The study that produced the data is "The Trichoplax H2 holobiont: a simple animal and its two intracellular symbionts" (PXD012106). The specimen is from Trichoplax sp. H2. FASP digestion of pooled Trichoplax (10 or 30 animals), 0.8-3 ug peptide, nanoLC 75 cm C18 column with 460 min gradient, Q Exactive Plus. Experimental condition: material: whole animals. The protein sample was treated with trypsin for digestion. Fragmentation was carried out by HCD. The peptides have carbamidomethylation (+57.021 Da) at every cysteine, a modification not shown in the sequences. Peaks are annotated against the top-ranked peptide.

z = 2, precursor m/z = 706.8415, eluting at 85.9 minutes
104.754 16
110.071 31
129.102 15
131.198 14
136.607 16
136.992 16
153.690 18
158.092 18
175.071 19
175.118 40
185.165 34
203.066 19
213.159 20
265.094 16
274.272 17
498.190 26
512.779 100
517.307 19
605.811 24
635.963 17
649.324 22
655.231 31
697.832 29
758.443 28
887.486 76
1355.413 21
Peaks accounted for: 175.118 y1; 517.307 y4; 758.443 y6; 887.486 y7; 512.779 y8^2; 605.811 y10^2; 649.324 y11^2; 203.066 b2; 655.231 b6; 158.092 y1-NH3; 175.071 a2; 697.832 precursor-H2O^2; 110.071 Imm-H
Shortlist:
- DSADHELQQTIR, 0.99
Mods: none; Monoisotopic mass: 1411.6692 Da; Cleavages seen: 7 of 11; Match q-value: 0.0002; Order not shown by the fragments: A3-D4, L7-Q8, Q9-I11